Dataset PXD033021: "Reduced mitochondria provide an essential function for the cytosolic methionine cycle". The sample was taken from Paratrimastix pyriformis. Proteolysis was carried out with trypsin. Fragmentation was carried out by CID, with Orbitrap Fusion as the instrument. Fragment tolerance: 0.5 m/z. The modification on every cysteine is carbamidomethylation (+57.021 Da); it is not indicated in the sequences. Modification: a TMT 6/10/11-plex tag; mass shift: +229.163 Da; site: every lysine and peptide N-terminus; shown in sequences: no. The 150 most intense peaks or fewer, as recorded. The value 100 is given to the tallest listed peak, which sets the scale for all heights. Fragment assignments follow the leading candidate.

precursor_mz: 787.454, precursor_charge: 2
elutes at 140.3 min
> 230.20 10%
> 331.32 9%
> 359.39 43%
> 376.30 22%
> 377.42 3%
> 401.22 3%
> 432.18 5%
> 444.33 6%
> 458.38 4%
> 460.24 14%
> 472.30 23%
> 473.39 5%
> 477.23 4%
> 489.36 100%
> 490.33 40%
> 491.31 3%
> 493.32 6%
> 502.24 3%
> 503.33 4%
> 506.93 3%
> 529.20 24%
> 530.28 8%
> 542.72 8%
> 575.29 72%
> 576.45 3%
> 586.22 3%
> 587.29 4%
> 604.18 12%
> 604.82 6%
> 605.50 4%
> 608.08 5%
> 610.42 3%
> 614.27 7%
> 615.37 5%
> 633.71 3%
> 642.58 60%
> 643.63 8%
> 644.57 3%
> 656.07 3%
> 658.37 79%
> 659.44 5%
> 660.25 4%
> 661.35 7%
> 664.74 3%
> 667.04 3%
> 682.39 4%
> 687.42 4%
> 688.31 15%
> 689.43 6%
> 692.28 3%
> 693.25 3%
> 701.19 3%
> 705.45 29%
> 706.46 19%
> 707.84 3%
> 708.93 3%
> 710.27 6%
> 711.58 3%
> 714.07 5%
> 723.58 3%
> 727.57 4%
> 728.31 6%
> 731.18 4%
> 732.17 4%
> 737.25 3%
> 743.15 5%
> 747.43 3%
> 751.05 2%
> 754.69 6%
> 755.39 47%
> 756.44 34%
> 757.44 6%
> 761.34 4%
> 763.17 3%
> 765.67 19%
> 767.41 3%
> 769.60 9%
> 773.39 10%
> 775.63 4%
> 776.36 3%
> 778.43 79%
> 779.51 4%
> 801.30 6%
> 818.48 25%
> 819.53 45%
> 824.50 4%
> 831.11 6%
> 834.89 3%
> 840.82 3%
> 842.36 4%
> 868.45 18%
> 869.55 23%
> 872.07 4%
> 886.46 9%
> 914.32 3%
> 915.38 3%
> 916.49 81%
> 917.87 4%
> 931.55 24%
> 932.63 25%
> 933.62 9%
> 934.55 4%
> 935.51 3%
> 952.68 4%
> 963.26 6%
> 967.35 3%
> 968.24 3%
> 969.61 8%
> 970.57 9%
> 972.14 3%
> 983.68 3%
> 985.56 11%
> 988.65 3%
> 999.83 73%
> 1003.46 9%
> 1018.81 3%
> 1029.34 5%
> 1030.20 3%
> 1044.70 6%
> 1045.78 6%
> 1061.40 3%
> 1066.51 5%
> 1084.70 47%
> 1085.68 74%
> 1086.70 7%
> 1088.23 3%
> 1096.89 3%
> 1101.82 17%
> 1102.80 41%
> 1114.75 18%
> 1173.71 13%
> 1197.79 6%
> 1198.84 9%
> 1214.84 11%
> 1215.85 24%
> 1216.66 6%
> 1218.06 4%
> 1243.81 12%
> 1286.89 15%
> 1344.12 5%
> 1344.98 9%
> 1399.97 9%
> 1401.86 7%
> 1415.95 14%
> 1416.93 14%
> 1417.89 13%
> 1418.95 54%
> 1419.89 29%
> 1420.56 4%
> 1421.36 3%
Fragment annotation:
- 401.22: y(3) +LLR
- 472.30: y(4) +A
- 658.37: y(6) +SV
- 886.46: y(8) +LD
- 999.83: y(9) +L
- 1114.75: y(10) +D
- 1243.81: y(11) +E
- 331.32: b(1) +T
- 460.24: b(2) +E
- 575.29: b(3) +D
- 688.31: b(4) +L
- 916.49: b(6) +LD
- 1003.46: b(7) +S
- 1173.71: b(9) +VA
- 869.55: y(8)-NH3
- 985.56: b(7)-H2O
- 432.18: a(2)
- 773.39: y(7) or a(5)
- 778.43: precursor-H2O^2
- 473.39: y(4) isotope
- 576.45: b(3) isotope
- 659.44: y(6) isotope
- 689.43: b(4) isotope
Best match: TEDLLDSVALLR [firm, 99%]
Mods: only the fixed ones
Monoisotopic mass: 1572.8926 Da
Matched intensity: 29%
Backbone bonds with an ion: 8 of 11
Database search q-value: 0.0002
Source protein: UvrD-like helicase ATP-binding domain-containing protein (PAPYR_3651, A0ABQ8UM44)
Location: 2512-2523
Taxon: Paratrimastix pyriformis
Order not fixed by the main ion series: L5-D6, L10-R12